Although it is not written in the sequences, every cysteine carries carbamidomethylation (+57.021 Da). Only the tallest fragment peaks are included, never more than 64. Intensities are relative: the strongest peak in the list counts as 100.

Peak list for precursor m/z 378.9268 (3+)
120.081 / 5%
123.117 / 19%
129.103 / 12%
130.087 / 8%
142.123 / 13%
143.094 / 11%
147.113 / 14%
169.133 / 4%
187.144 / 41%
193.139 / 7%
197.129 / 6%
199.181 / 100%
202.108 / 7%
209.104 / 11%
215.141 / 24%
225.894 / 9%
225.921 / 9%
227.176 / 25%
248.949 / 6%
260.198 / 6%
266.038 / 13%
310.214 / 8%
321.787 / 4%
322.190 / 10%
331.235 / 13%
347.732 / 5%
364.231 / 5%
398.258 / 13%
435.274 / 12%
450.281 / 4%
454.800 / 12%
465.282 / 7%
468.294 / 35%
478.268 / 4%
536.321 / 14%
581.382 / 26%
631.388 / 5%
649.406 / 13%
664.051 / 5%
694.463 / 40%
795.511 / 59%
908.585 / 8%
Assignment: IILTLIHALK (confident)
Mods: none
Elemental formula: C55H99N13O12
Mass error: +4.4 ppm
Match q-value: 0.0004
Residues whose order the peaks leave open: none
Peak assignments: 199.181 = a_2; 795.511 = y_7; 187.144 = internal LT-CO; 694.463 = y_6; 468.294 = y_4; 581.382 = y_5; 227.176 = b_2; 215.141 = internal LT; 147.113 = y_1; 331.235 = y_3; 398.258 = y_7 2+; 435.274 = internal LIHA; 129.103 = y_1-H2O; 454.800 = y_8 2+; 209.104 = internal HA; 322.190 = internal IHA; 130.087 = y_1-NH3; 465.282 = internal TLIH; 197.129 = internal LT-H2O; 260.198 = y_2; 347.732 = y_6 2+; 450.281 = y_4-H2O

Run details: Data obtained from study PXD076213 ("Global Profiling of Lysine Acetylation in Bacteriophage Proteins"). The study profiles lysine acetylation across the proteome of the Acinetobacter baumannii phage vB_AbaM_DLP3. It compares purified phage particles with phage-infected host cells sampled 15 minutes after infection, and tests several protein solubilisation methods (urea, RapiGest, deoxycholate) to improve coverage. SDS lysis with sonication, acetone precipitation, solubilisation in urea, RapiGest or deoxycholate, reduction and alkylation, trypsin digestion, C18 desalting, PTMScan acetyl-lysine immunoaffinity enrichment, LC-MS/MS on a Q Exactive HF. Digest: trypsin. How were the spectra acquired? On Q Exactive HF, using HCD.